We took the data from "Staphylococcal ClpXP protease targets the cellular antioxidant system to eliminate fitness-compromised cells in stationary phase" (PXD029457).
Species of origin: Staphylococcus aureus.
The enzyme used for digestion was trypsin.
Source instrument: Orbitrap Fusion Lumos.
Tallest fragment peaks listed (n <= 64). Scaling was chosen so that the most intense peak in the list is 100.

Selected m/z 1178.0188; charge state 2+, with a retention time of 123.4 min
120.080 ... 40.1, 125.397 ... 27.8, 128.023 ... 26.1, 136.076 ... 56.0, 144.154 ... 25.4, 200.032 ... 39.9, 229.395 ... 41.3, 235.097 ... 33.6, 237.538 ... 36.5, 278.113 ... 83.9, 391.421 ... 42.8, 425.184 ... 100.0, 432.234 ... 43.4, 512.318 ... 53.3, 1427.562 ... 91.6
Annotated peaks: 278.113 is b(2) +YN; 425.184 is b(3) +F; 120.080 is imm(F); 136.076 is imm(Y)
Ranking:
* YNFAITPDWNDYDTFVDMK [0.60]
Neutral mass: 2354.023 Da